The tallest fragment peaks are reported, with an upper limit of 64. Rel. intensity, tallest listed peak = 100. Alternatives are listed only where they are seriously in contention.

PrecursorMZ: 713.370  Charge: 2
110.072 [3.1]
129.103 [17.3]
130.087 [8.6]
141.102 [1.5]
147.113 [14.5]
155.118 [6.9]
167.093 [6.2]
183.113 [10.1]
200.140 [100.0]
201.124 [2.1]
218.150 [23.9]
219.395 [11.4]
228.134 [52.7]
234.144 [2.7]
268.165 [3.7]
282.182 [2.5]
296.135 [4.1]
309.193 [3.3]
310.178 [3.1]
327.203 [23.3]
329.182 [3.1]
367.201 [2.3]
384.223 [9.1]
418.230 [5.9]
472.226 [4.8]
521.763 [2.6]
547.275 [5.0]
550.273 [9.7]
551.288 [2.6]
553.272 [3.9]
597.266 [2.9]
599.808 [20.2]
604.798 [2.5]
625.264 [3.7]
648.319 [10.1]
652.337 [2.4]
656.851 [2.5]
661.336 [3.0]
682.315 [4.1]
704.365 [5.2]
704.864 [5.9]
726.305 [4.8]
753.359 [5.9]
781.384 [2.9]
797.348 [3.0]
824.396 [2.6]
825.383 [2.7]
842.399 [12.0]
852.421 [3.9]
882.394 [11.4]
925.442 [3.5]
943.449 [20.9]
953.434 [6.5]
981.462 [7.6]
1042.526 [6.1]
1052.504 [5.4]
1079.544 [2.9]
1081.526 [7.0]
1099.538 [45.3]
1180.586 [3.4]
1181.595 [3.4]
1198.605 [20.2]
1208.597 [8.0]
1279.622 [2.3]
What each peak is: 147.11 y_1 +K; 218.15 y_2 +A; 418.23 y_4 +AE; 547.28 y_5 +E; 648.32 y_6 +T; 842.40 y_7 +H[Carbamidomethyl]; 943.45 y_8 +T; 472.23 y_8²⁺; 1042.53 y_9 +V; 521.76 y_9²⁺; 1099.54 y_10 +G; 550.27 y_10²⁺; 1198.61 y_11 +V; 599.81 y_11²⁺; 228.13 b_2 +NL; 327.20 b_3 +V; 384.22 b_4 +G; 1079.54 b_10; 1208.60 b_11 +E; 604.80 b_11²⁺; 1279.62 b_12 +A; 129.10 y_1-H2O; 130.09 y_1-NH3; 201.12 y_2-NH3; 329.18 y_3-H2O; 824.40 y_7-H2O; 925.44 y_8-H2O; 1081.53 y_10-H2O; 1180.59 y_11-H2O; 309.19 b_3-H2O; 310.18 b_3-NH3; 367.20 b_4-NH3; 200.14 a_2; 704.37 precursor-H2O²⁺; 704.86 precursor-NH3²⁺; 296.14 int TH[Carbamidomethyl]; 110.07 imm(H); 1181.60 y_11-H2O 13C
Candidates:
#1 NLVGVTH[Carbamidomethyl]TEAEAK | very likely
Modifications: carbamidomethylation on H7; Theoretical neutral mass: 1424.7260 Da; Intensity explained: 79%; Bonds covered: 11 of 12; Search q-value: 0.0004; From protein: Cytochrome c1, heme protein, mitochondrial (Cyt-c1, Q9VRL0); Protein positions: 115-127; Stretches of unproven order: N1-L2

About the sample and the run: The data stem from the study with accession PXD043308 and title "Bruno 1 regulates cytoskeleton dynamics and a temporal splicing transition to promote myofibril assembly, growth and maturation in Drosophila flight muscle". This one is from Drosophila melanogaster. Sample details: material: flight muscle. The digest was prepared with trypsin. Fragmentation by HCD; spectra measured on Q Exactive HF.